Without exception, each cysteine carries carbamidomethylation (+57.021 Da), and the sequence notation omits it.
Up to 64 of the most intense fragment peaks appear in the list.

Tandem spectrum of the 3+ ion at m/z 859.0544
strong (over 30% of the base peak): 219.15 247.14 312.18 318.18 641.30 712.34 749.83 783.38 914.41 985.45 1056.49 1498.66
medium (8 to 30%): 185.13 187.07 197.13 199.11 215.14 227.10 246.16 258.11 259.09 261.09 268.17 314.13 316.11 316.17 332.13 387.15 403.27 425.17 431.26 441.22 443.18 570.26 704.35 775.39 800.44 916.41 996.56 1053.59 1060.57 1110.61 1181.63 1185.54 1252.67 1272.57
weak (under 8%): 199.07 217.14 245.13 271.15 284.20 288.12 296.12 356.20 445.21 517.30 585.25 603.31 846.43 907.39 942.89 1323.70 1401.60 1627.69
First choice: FVALMEAGEEPESEAAMAAAEEHR, probability 0.99
Modifications: none; Molecular formula: C108H167N29O40S2; Mass error: +1.8 ppm; Share of listed intensity explained: 80%; Bond coverage: 19 of 23; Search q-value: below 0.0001
Ion assignments: b3 at 318.18, b2 at 247.14, a2 at 219.15, y14 at 1498.66, y7 at 783.38, y6 at 712.34, y8 at 914.41, y9 at 985.45, y10 at 1056.49, y5 at 641.30, y14++ at 749.83, y2 at 312.18, y12 at 1272.57, int(EP) at 227.10, int(GE) at 187.07, y3 at 441.22, b4 at 431.26, y4 at 570.26, y11 at 1185.54, int(ME) at 261.09, int(AL) at 185.13, a4 at 403.27, int(PES) at 314.13, int(EP-CO) at 199.11, int(EAGE) at 387.15, int(GEE) at 316.11, int(EPES) at 443.18, int(EE) at 259.09, int(MEA) at 332.13, int(ALM) at 316.17, int(EAG) at 258.11, y17++ at 907.39, int(LM-CO) at 217.14, y15 at 1627.69, int(PESEAA) at 585.25, int(PES-H2O) at 296.12, int(ALME) at 445.21, int(VAL) at 284.20, y18++ at 942.89, y13 at 1401.60, int(SEA) at 288.12, int(LM) at 245.13

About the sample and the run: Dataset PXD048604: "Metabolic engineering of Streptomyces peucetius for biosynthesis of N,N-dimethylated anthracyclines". The sample under study is from Streptomyces peucetius subsp. caesius. enzyme=trypsin. Spectra were recorded on Q Exactive HF using HCD fragmentation.